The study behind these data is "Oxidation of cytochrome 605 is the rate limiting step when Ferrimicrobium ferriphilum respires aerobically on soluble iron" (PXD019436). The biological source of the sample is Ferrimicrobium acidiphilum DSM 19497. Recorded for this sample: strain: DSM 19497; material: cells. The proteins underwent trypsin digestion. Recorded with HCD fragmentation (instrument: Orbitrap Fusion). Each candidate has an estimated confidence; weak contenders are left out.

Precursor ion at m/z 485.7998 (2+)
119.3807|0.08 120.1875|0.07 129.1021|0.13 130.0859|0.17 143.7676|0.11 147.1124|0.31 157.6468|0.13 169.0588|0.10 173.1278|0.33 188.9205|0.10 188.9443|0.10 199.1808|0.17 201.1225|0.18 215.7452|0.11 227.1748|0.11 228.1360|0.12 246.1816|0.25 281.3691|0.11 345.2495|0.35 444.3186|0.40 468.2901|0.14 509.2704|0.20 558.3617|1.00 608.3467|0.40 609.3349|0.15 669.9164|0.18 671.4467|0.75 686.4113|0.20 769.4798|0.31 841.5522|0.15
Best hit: EGLLNVVVK
Reliability: 99%
Mass error: -0.9 ppm
Organism: Ferrimicrobium acidiphilum
Measured neutral mass: 969.585 Da
Residues whose order the peaks leave open: G2-L3
Marked peaks:
119.3807|0.08(none) 120.1875|0.07(none) 129.1021|0.13(y1-H2O) 130.0859|0.17(y1-NH3) 143.7676|0.11(none) 147.1124|0.31(y1) 157.6468|0.13(none) 169.0588|0.10(b2-H2O) 173.1278|0.33(none) 188.9205|0.10(none) 188.9443|0.10(none) 199.1808|0.17(internal LL-CO) 201.1225|0.18(none) 215.7452|0.11(none) 227.1748|0.11(internal LL) 228.1360|0.12(internal LN) 246.1816|0.25(y2) 281.3691|0.11(none) 345.2495|0.35(y3) 444.3186|0.40(y4) 468.2901|0.14(none) 509.2704|0.20(b5-H2O) 558.3617|1.00(y5) 608.3467|0.40(b6-H2O) 609.3349|0.15(none) 669.9164|0.18(none) 671.4467|0.75(y6) 686.4113|0.20(none) 769.4798|0.31(none) 841.5522|0.15(y8)